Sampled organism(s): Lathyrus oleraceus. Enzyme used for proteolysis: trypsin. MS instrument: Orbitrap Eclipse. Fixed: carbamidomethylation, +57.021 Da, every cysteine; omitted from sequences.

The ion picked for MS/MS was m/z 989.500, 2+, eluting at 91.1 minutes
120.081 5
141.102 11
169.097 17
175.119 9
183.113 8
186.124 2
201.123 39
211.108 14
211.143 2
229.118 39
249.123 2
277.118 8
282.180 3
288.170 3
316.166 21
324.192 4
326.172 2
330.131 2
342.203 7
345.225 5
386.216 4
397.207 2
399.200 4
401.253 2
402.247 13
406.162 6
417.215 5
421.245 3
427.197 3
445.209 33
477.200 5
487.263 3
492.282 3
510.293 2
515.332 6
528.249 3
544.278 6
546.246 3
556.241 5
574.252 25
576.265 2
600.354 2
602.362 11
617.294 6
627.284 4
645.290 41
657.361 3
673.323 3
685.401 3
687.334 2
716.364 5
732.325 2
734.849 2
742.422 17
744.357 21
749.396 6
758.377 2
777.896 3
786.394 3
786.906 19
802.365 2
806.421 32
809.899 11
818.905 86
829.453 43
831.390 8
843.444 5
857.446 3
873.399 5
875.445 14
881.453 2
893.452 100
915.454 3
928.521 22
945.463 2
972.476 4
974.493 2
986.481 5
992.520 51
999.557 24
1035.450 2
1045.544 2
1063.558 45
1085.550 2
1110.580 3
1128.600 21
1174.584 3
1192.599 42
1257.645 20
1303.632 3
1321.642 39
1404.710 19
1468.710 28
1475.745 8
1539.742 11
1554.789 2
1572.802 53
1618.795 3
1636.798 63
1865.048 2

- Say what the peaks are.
  120.081 imm F | 141.102 internal PA-CO | 169.097 internal PA | 175.119 y_1 | 201.123 a_2 | 211.108 b_2-H2O | 211.143 internal IP | 229.118 b_2 | 249.123 internal FE-CO | 277.118 internal FE | 282.180 internal IPA | 316.166 internal PAF | 324.192 b_3-H2O | 330.131 internal EEA | 342.203 b_3 | 345.225 y_3 | 402.247 y_4 | 406.162 internal FEE | 421.245 b_4-H2O | 445.209 internal PAFE | 477.200 internal AFEE | 492.282 b_5-H2O | 510.293 b_5 | 515.332 y_5 | 574.252 internal PAFEE | 602.362 y_6 | 645.290 internal PAFEEA | 657.361 b_6 | 685.401 y_7-CH4SO | 742.422 y_8-CH4SO | 749.396 y_7 | 786.906 y_16-CH4SO²⁺ | 806.421 y_8 | 809.899 y_16-H2O²⁺ | 818.905 y_16²⁺ | 829.453 y_9-CH4SO | 843.444 y_17-CH4SO²⁺ | 875.445 y_17²⁺ | 893.452 y_9 | 915.454 b_8 | 928.521 y_10-CH4SO | 986.481 b_9 | 992.520 y_10 | 999.557 y_11-CH4SO | 1045.544 y_11-H2O | 1063.558 y_11 | 1085.550 b_10 | 1128.600 y_12-CH4SO | 1174.584 y_12-H2O | 1192.599 y_12 | 1257.645 y_13-CH4SO | 1303.632 y_13-H2O | 1321.642 y_13 | 1404.710 y_14-CH4SO | 1468.710 y_14 | 1475.745 y_15-CH4SO | 1539.742 y_15 | 1572.802 y_16-CH4SO | 1618.795 y_16-H2O | 1636.798 y_16

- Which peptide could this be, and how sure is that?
  EVIPAFEEAVSGM(ox)SLGGIR (confident)

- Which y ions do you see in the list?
  y1, y3, y4, y5, y6, y7, y8, y9, y10, y11, y12, y13, y14, y15, y16 and y17.

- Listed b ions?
  b2, b3, b5, b6, b8, b9 and b10.

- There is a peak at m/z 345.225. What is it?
  Peak at m/z 345.225, assigned y_3: the last 3 residues (GIR), charge 1+.